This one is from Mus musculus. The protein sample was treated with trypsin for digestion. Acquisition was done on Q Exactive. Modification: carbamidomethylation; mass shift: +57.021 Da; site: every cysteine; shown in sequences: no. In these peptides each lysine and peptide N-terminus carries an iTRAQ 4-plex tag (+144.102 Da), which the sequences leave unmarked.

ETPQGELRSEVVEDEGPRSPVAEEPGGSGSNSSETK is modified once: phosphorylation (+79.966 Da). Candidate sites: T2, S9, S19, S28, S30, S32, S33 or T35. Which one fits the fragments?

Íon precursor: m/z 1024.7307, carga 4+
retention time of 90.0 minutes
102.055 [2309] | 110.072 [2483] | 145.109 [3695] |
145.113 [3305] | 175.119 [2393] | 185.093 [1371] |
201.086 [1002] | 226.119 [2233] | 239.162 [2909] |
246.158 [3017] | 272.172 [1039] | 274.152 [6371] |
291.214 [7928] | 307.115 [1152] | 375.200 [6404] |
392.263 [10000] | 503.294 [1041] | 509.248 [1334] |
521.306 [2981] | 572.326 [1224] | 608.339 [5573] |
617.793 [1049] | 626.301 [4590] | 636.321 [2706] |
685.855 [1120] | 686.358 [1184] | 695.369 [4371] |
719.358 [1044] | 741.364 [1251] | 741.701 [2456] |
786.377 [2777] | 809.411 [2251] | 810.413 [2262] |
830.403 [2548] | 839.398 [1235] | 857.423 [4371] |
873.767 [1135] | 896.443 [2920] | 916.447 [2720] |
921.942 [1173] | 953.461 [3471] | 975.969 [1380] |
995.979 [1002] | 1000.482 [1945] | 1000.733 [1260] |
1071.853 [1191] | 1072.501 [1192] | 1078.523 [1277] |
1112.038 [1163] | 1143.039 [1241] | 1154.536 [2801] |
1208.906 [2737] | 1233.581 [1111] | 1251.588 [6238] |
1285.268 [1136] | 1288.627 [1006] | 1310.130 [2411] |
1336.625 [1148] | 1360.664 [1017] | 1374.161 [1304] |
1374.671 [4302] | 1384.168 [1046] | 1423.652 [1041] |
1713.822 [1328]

So it is S19: ETPQGELRSEVVEDEGPRS[+79.9663]PVAEEPGGSGSNSSETK. The evidence from y12^2+ at 626.301, y11 at 1154.536 and y12 at 1251.588 fits S19 and not S28. For b10^2+ at 636.321, b14^2+ at 857.423 and b14 at 1713.822, S19 gives a match and placement on S9 gives none. Evidence: y12^2+ at 626.301, y8 at 953.461 and y12 at 1251.588. Fits S19. Does not fit S30.

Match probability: 0.99
Fragment ions: E immonium = 102.055 | cleaved tag = 145.109 | int. AE = 201.086 | int. PQ = 226.119 | a1 = 246.158 | b1 = 274.152 | y1 = 291.214 | b2 = 375.200 | y2 = 392.263 | y3-18 = 503.294 | y3 = 521.306 | y4 = 608.339 | y12-17^2+ = 617.793 | y12^2+ = 626.301 | b10^2+ = 636.321 | b11^2+ = 685.855 | b11^2+ M+1 = 686.358 | y5 = 695.369 | b6 = 786.377 | y6 = 809.411 | y6 M+1 = 810.413 | b21^3+ = 839.398 | b14^2+ = 857.423 | y7 = 896.443 | b15^2+ = 921.942 | y8 = 953.461 | y21-98^2+ = 1078.523 | y22-98^2+ = 1143.039 | y11 = 1154.536 | y12-18 = 1233.581 | y12 = 1251.588 | b24-98^2+ = 1374.161 | b14 = 1713.822